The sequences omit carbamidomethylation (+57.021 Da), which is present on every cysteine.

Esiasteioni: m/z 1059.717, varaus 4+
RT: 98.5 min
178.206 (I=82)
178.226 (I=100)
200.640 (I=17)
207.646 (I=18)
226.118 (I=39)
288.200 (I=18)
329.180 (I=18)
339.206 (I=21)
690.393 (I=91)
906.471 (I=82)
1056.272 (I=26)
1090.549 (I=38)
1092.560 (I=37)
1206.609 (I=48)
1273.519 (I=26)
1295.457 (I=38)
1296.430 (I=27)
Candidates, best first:
- ACASSETESEAGDIMDQQFEEMNNK[GG]LNSVTDPTGFLR 60%
Precursor neutral mass: 4234.839 Da
Ions assigned:
- 690.393: y(6)
- 906.471: y(8)
- 1206.609: y(11)
- 1295.457: b(13)
- 1092.560: y(10)
- 288.200: y(2)

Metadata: The sample material stems from Homo sapiens. Protease: trypsin. The measurements used Orbitrap Fusion Lumos as the mass spectrometer and HCD for fragmentation.